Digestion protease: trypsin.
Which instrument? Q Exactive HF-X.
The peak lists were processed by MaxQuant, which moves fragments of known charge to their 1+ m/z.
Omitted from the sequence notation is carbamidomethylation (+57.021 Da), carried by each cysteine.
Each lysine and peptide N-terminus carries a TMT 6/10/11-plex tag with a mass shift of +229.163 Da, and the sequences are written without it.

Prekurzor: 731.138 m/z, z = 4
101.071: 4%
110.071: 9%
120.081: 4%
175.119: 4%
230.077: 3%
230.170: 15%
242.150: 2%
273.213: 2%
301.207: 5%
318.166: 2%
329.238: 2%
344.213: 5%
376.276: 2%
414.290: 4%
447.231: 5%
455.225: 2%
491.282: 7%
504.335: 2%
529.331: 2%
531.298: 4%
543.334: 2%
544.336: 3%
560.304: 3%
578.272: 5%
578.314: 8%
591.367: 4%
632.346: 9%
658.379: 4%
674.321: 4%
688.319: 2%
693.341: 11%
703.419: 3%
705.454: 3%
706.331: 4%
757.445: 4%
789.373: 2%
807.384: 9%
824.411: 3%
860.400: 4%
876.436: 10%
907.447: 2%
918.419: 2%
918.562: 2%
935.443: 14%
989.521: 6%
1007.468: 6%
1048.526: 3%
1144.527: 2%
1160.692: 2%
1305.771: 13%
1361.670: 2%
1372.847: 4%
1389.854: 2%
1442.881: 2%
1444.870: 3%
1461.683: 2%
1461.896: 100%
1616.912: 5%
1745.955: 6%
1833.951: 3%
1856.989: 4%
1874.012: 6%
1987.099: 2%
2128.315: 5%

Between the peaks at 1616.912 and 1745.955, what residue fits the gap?
The gap amounts to 129.043; the matching residue is glutamate (E) at residue mass 129.043.

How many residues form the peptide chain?
Number of residues: 22.

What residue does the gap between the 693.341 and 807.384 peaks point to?
The gap comes to 114.043. The residue that fits is asparagine (N), residue mass 114.043.

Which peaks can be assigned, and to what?
175.119 [y1] | 447.231 [y4] | 578.272 [y5] | 706.331 [y6] | 876.436 [y8] | 989.521 [y9] | 1616.912 [y13] | 1745.955 [y14] | 1874.012 [y15] | 1987.099 [y16] | 344.213 [b1] | 491.282 [b2] | 578.314 [b3] | 693.341 [b4] | 807.384 [b5] | 935.443 [b6] | 1048.526 [b7] | 1833.951 [b12] | 688.319 [y6-H2O] | 1856.989 [y15-NH3] | 560.304 [b3-H2O] | 789.373 [b5-H2O] | 918.419 [b6-NH3] | 907.447 [a6] | 529.331 [int GKN] | 101.071 [imm(Q)] | 120.081 [imm(F)] | 230.170 [cleaved tag]

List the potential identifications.
1. NFSDNQLQEGKNVIGLQMGTNR: 99%

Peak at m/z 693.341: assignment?
m/z 693.341, ion b4, the first 4 residues (NFSD), charge 1+.

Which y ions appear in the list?
y1, y4, y5, y6, y8, y9, y13, y14, y15 and y16.

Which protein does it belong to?
Transgelin-2 (TAGLN2, P37802), residues 161 to 182.

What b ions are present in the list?
b1, b2, b3, b4, b5, b6, b7 and b12.